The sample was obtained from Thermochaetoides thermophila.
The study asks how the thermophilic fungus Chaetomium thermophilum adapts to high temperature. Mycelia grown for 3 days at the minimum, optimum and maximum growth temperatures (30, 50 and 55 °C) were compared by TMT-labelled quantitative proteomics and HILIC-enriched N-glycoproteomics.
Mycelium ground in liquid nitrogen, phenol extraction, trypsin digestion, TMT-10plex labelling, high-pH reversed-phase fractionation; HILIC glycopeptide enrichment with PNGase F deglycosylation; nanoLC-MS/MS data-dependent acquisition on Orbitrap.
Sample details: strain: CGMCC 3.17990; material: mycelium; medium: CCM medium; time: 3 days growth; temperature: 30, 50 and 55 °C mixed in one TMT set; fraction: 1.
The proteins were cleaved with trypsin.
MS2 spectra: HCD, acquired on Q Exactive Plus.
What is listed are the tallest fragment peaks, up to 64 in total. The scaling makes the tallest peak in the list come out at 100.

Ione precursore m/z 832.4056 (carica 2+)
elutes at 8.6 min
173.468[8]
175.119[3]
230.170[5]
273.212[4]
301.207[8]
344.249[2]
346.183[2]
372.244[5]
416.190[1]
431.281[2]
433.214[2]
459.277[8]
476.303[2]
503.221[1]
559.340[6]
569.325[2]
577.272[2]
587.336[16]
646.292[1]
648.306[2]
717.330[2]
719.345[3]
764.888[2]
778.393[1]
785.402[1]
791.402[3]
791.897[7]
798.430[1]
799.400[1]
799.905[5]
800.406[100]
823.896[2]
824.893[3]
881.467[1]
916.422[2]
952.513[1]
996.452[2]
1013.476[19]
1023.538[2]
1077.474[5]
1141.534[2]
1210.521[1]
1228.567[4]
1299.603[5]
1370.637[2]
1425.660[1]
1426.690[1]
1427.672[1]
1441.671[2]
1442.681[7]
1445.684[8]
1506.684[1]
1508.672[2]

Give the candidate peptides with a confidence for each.
1. [TMT6plex]-AASQPGGM[Oxidation]AAGSSGNR 0.99

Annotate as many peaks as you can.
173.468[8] ?
175.119[3] y1+
230.170[5] whole tag
273.212[4] a1+
301.207[8] b1+
344.249[2] a2+
346.183[2] y3+
372.244[5] b2+
416.190[1] y4-NH3+
431.281[2] a3+
433.214[2] y4+
459.277[8] b3+
476.303[2] ?
503.221[1] y5-NH3+
559.340[6] a4+
569.325[2] b4-H2O+
577.272[2] y6+
587.336[16] b4+
646.292[1] ?
648.306[2] y7+
717.330[2] ?
719.345[3] y8+
764.888[2] ?
778.393[1] ?
785.402[1] ?
791.402[3] ?
791.897[7] ?
798.430[1] b7+
799.400[1] ?
799.905[5] ?
800.406[100] precursor-CH4SO++
823.896[2] precursor-NH3++
824.893[3] ?
881.467[1] b8-CH4SO+
916.422[2] y11-CH4SO+
952.513[1] ?
996.452[2] ?
1013.476[19] y12-CH4SO+
1023.538[2] b10-CH4SO+
1077.474[5] y12+
1141.534[2] y13-CH4SO+
1210.521[1] ?
1228.567[4] y14-CH4SO+
1299.603[5] y15-CH4SO+
1370.637[2] ?
1425.660[1] ?
1426.690[1] ?
1427.672[1] ?
1441.671[2] ?
1442.681[7] ?
1445.684[8] ?
1506.684[1] ?
1508.672[2] ?

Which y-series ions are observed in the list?
y1, y3, y4, y6, y7, y8 and y12.